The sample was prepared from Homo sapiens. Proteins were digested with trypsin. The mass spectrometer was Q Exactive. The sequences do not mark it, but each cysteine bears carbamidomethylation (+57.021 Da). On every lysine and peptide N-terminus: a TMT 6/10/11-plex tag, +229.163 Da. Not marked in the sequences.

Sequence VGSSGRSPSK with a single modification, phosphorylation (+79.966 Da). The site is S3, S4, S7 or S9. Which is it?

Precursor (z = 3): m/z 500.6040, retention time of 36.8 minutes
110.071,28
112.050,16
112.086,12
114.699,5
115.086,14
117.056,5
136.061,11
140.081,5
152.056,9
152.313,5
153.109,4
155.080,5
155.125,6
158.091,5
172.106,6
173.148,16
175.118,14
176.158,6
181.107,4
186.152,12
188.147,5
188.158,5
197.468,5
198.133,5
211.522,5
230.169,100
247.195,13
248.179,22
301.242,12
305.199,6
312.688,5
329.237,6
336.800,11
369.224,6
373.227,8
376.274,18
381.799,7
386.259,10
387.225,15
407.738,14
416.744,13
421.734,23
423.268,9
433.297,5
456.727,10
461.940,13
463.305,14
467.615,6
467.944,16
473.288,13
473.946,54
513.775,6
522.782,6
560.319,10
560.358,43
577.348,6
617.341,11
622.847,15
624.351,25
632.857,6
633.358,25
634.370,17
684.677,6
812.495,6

A modification at S7 accounts for y2 at 463.305 and y3 at 560.358, whereas one at S9 does not. What is seen for b6++ at 387.225, b4 at 560.319 and b5 at 617.341 fits S7 and does not fit S4. Placement on S7 fits b6++ at 387.225, b3 at 473.288 and b5 at 617.341; placement on S3 does not. It is on S7, making the peptide VGSSGRS[Phospho]PSK.

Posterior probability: 0.99
Identified fragments: 230.169 -> intact tag; 560.358 -> y3; 421.734 -> b7-H3PO4++; 376.274 -> y1; 467.944 -> precursor-H3PO4+++; 387.225 -> b6++; 463.305 -> y2; 473.288 -> b3; 301.242 -> a1; 112.086 -> Imm-R-NH3; 617.341 -> b5; 560.319 -> b4; 386.259 -> b2; 329.237 -> b1; 513.775 -> b9-H3PO4++